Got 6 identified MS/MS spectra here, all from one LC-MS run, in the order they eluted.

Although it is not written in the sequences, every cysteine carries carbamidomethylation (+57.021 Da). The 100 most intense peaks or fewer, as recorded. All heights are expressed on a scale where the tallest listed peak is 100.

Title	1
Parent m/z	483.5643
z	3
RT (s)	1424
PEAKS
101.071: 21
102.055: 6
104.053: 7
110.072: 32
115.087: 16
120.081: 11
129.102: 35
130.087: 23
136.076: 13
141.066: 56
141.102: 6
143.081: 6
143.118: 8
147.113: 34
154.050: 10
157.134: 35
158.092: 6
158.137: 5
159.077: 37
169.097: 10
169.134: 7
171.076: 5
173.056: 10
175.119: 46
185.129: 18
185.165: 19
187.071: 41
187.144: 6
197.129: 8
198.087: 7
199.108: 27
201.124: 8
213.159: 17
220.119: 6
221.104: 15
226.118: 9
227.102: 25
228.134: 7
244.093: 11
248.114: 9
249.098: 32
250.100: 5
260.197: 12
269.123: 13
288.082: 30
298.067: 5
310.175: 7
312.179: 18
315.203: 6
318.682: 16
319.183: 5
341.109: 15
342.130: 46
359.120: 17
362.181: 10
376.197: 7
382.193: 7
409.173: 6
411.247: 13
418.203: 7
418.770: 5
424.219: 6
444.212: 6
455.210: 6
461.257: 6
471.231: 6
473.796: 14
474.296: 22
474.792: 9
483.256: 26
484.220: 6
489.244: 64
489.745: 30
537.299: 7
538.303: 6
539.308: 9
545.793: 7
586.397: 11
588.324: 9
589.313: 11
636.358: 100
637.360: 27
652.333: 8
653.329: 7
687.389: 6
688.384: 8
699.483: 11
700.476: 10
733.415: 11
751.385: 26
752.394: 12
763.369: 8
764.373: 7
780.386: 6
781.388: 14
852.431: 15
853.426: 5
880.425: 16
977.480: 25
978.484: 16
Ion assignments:
175.119 → y1 +R
312.179 → y2 +H
411.247 → y3 +V
539.308 → y4 +Q
636.358 → y5 +P
318.682 → y5^2
751.385 → y6 +D
376.197 → y6^2
880.425 → y7 +E
977.480 → y8 +P
489.244 → y8^2
187.071 → b2 +AN[Deamidated]
244.093 → b3 +G
359.120 → b4 +D
158.092 → y1-NH3
341.109 → b4-H2O
159.077 → a2
288.082 → internal N[Deamidated]GD
342.130 → internal PED
455.210 → internal DLPE
101.071 → immonium Q
102.055 → immonium E
110.072 → immonium H
319.183 → y5^2 M+1
489.745 → y8^2 M+1
637.360 → y5 M+1
752.394 → y6 M+1
978.484 → y8 M+1
Putative peptide: AN[Deamidated]GDLPEDPQVHR, 98%

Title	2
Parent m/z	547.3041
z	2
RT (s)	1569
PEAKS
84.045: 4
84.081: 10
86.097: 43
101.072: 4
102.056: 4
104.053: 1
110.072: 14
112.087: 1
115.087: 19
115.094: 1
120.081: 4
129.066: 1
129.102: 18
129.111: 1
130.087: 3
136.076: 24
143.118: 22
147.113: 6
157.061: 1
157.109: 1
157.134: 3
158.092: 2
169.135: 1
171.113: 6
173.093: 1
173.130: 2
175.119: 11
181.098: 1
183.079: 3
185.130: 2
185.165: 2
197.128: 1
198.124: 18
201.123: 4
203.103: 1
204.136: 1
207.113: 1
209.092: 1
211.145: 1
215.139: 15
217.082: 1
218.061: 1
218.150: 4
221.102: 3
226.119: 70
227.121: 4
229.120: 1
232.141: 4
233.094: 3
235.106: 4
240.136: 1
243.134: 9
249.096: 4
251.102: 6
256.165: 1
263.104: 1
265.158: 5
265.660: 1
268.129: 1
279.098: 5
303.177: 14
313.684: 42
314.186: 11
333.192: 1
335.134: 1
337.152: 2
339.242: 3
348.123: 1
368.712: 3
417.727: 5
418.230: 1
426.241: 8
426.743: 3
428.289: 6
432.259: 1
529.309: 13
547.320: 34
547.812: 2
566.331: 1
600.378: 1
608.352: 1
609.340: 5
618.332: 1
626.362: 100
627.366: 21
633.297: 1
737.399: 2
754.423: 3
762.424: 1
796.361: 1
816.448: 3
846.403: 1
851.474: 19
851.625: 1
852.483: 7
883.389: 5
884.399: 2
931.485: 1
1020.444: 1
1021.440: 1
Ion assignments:
175.119 → y1 +R
232.141 → y2 +G
333.192 → y3 +T
432.259 → y4 +V
529.309 → y5 +P
265.158 → y5^2
626.362 → y6 +P
313.684 → y6^2
754.423 → y7 +Q
851.474 → y8 +P
426.241 → y8^2
243.134 → b2 +LE
157.109 → y1-H2O
158.092 → y1-NH3
608.352 → y6-H2O
609.340 → y6-NH3
737.399 → y7-NH3
368.712 → y7-H2O^2
417.727 → y8-NH3^2
215.139 → a2
169.135 → internal PV-CO
173.130 → internal VT-CO
197.128 → internal PV
198.124 → internal PQ-CO
201.123 → internal VT
226.119 → internal PQ
84.045 → immonium E-H2O
86.097 → immonium L/I
101.072 → immonium Q
102.056 → immonium E
112.087 → immonium R-NH3
227.121 → internal PQ M+1
265.660 → y5^2 M+1
314.186 → y6^2 M+1
418.230 → y8-NH3^2 M+1
426.743 → y8^2 M+1
627.366 → y6 M+1
852.483 → y8 M+1
Putative peptide: LEPQPPVTGR, 99%

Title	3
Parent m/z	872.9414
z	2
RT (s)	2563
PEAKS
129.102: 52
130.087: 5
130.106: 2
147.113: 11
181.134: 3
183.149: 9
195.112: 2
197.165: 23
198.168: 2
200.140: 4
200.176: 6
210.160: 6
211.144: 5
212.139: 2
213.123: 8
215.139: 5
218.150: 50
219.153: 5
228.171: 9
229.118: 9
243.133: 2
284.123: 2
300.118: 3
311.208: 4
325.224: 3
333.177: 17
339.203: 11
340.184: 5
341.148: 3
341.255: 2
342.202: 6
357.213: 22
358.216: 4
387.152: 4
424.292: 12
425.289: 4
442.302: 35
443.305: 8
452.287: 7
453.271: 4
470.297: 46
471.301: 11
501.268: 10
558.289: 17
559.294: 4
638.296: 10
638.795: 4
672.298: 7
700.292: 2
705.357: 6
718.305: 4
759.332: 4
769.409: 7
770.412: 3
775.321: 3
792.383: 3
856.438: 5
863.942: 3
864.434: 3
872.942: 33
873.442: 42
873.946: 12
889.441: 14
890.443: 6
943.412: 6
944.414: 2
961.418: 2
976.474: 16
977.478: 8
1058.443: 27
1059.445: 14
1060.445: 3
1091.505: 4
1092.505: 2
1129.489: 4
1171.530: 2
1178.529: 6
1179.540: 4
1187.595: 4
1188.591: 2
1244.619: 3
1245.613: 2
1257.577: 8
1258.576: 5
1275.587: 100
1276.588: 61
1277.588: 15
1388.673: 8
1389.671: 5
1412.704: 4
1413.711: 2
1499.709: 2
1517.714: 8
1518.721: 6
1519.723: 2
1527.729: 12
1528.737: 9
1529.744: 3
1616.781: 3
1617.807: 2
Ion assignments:
147.113 → y1 +K
218.150 → y2 +A
333.177 → y3 +N[Deamidated]
501.268 → y5 +PA
558.289 → y6 +G
705.357 → y7 +F
792.383 → y8 +S
889.441 → y9 +P
976.474 → y10 +S
1091.505 → y11 +D
1178.529 → y12 +S
1275.587 → y13 +P
638.296 → y13^2
1388.673 → y14 +I
1517.714 → y15 +E
1616.781 → y16 +V
228.171 → b2 +KV
357.213 → b3 +E
470.297 → b4 +I
769.409 → b7 +PSD
856.438 → b8 +S
1187.595 → b11 +PSF
1244.619 → b12 +G
1412.704 → b14 +PA
1527.729 → b15 +N[Deamidated]
129.102 → y1-H2O
130.087 → y1-NH3
200.140 → y2-H2O
1257.577 → y13-H2O
1499.709 → y15-H2O
210.160 → b2-H2O
211.144 → b2-NH3
339.203 → b3-H2O
340.184 → b3-NH3
452.287 → b4-H2O
453.271 → b4-NH3
200.176 → a2
442.302 → a4
863.942 → precursor-H2O^2
872.942 → precursor^2
215.139 → internal EI-CO
229.118 → internal VE
243.133 → internal EI
284.123 → internal PAN[Deamidated]
300.118 → internal PSD
341.148 → internal GPAN[Deamidated]
342.202 → internal VEI
387.152 → internal PSDS
130.106 → y1-H2O M+1
219.153 → y2 M+1
358.216 → b3 M+1
443.305 → a4 M+1
471.301 → b4 M+1
559.294 → y6 M+1
638.795 → y13^2 M+1
770.412 → b7 M+1
873.442 → precursor^2 M+1
873.946 → precursor^2 M+2
890.443 → y9 M+1
977.478 → y10 M+1
1092.505 → y11 M+1
1179.540 → y12 M+1
1188.591 → b11 M+1
1245.613 → b12 M+1
1258.576 → y13-H2O M+1
1276.588 → y13 M+1
1277.588 → y13 M+2
1389.671 → y14 M+1
1413.711 → b14 M+1
1518.721 → y15 M+1
1519.723 → y15 M+2
1528.737 → b15 M+1
1529.744 → b15 M+2
Putative peptide: KVEIPSDSPSFGPAN[Deamidated]AK, 99%

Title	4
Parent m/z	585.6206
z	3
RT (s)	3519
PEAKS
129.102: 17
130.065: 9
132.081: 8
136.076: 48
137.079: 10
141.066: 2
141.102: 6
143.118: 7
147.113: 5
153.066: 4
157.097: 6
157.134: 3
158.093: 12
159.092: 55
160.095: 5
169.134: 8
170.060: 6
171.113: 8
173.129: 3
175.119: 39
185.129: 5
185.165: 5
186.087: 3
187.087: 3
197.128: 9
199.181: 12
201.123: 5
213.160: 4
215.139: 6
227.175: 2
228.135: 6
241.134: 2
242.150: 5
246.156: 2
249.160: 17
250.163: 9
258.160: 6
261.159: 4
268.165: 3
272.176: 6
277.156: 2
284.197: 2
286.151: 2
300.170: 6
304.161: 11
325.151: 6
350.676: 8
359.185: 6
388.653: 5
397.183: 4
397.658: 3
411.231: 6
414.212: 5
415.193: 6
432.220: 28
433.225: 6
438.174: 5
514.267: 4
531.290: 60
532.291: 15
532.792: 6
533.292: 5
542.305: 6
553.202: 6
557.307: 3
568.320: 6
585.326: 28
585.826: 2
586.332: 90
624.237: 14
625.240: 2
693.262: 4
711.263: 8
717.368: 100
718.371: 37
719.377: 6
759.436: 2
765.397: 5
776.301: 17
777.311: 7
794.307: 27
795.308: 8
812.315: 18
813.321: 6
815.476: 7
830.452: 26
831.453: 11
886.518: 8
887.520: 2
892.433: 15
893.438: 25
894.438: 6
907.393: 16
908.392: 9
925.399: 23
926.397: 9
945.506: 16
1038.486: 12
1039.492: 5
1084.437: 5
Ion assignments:
175.119 → y1 +R
304.161 → y2 +E
432.220 → y3 +Q
531.290 → y4 +V
717.368 → y5 +W
359.185 → y5^2
830.452 → y6 +I
438.174 → b4
553.202 → b5 +D
624.237 → b6 +A
711.263 → b7 +S
812.315 → b8 +T
925.399 → b9 +L
1038.486 → b10 +I
158.093 → y1-NH3
286.151 → y2-H2O
414.212 → y3-H2O
415.193 → y3-NH3
514.267 → y4-NH3
350.676 → y5-NH3^2
557.307 → y9-H2O^2
693.262 → b7-H2O
794.307 → b8-H2O
397.658 → b8-H2O^2
907.393 → b9-H2O
186.087 → internal GQ
197.128 → internal TL-H2O
199.181 → internal LI-CO
215.139 → internal TL
227.175 → internal LI
228.135 → internal VQ
272.176 → internal IW-CO
300.170 → internal IW
159.092 → immonium W
160.095 → immonium W M+1
433.225 → y3 M+1
532.291 → y4 M+1
533.292 → y4 M+2
625.240 → b6 M+1
718.371 → y5 M+1
719.377 → y5 M+2
795.308 → b8-H2O M+1
813.321 → b8 M+1
831.453 → y6 M+1
908.392 → b9-H2O M+1
926.397 → b9 M+1
1039.492 → b10 M+1
Putative peptide: N[Deamidated]GQHDASTLIWVQER, 99%

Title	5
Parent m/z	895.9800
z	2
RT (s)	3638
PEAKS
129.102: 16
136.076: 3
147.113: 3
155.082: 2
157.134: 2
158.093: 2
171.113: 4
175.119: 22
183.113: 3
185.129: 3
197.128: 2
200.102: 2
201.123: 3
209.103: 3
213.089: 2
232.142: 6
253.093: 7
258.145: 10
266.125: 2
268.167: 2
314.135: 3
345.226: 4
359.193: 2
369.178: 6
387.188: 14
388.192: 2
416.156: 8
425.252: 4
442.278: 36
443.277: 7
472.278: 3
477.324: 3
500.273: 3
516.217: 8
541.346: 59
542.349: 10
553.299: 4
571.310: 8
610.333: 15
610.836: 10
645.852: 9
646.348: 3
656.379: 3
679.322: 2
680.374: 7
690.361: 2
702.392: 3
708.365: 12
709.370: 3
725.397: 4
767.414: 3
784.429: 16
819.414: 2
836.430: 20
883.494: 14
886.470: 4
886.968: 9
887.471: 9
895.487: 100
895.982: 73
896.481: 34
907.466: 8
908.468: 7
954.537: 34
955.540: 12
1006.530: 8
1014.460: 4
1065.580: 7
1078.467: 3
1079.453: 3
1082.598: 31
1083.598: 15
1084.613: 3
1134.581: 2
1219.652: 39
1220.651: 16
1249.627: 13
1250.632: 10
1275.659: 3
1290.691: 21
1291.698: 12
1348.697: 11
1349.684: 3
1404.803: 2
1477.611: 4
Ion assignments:
175.119 → y1 +R
345.226 → y3 +GL
442.278 → y4 +P
541.346 → y5 +V
656.379 → y6 +D
784.429 → y7 +Q
883.494 → y8 +V
954.537 → y9 +A
1082.598 → y10 +Q
1219.652 → y11 +H
610.333 → y11^2
1290.691 → y12 +A
645.852 → y12^2
702.392 → y13^2 +L
258.145 → b3 +SGI
387.188 → b4 +E
500.273 → b5 +L
571.310 → b6 +A
708.365 → b7 +H
836.430 → b8 +Q
907.466 → b9 +A
1006.530 → b10 +V
1134.581 → b11 +Q
1249.627 → b12 +D
1348.697 → b13 +V
158.093 → y1-NH3
425.252 → y4-NH3
767.414 → y7-NH3
1065.580 → y10-NH3
369.178 → b4-H2O
553.299 → b6-H2O
690.361 → b7-H2O
359.193 → a4
472.278 → a5
680.374 → a7
886.470 → precursor-H2O^2
886.968 → precursor-NH3^2
895.487 → precursor^2
155.082 → internal PG
157.134 → internal LA-CO
171.113 → internal GI
185.129 → internal LA
197.128 → internal VP
200.102 → internal QA
209.103 → internal AH
266.125 → internal HQ
268.167 → internal PGL
388.192 → b4 M+1
443.277 → y4 M+1
542.349 → y5 M+1
610.836 → y11^2 M+1
646.348 → y12^2 M+1
709.370 → b7 M+1
887.471 → precursor-NH3^2 M+1
895.982 → precursor^2 M+1
896.481 → precursor^2 M+2
908.468 → b9 M+1
955.540 → y9 M+1
1083.598 → y10 M+1
1220.651 → y11 M+1
1250.632 → b12 M+1
1291.698 → y12 M+1
Putative peptide: SGIELAHQAVQDVPGLR at M+1, 99%

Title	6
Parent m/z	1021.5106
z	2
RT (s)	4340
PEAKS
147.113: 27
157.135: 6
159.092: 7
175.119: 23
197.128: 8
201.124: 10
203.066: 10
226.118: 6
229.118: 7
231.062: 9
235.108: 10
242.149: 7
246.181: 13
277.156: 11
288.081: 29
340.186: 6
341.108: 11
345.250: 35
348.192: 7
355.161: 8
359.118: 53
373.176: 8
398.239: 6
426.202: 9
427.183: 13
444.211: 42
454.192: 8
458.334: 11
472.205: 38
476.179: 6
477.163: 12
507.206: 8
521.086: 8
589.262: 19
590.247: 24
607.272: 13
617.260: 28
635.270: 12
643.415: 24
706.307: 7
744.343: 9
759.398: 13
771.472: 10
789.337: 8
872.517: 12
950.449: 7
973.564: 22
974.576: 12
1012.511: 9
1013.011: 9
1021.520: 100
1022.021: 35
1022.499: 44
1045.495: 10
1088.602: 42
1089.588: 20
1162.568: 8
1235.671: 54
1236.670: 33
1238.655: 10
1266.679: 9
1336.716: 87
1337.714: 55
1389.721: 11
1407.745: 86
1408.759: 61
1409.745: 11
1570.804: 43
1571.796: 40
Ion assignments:
147.113 → y1 +K
246.181 → y2 +V
345.250 → y3 +V
458.334 → y4 +I
643.415 → y6 +GQ
771.472 → y7 +Q
872.517 → y8 +T
973.564 → y9 +T
1088.602 → y10 +D
1235.671 → y11 +F
1336.716 → y12 +T
1407.745 → y13 +A
1570.804 → y14 +Y
359.118 → b4
472.205 → b5 +L
635.270 → b6 +Y
706.307 → b7 +A
1389.721 → y13-H2O
341.108 → b4-H2O
454.192 → b5-H2O
617.260 → b6-H2O
789.337 → b8-H2O
444.211 → a5
607.272 → a6
1012.511 → precursor-H2O^2
201.124 → internal DL-CO
203.066 → internal N[Deamidated]D-CO
229.118 → internal DL
231.062 → internal N[Deamidated]D
235.108 → internal YA
242.149 → internal QI
277.156 → internal LY
288.081 → internal GN[Deamidated]D
348.192 → internal LYA
398.239 → internal GQIV
507.206 → internal N[Deamidated]DLY
974.576 → y9 M+1
1013.011 → precursor-H2O^2 M+1
1236.670 → y11 M+1
1337.714 → y12 M+1
1408.759 → y13 M+1
1571.796 → y14 M+1
Putative peptide: AGN[Deamidated]DLYATFDTTQGQIVVK, 95%

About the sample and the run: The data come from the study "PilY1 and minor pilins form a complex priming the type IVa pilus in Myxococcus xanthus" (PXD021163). The material is from Myxococcus xanthus DK 1622. Digestion of the proteins employed trypsin. The instrument used was Q Exactive.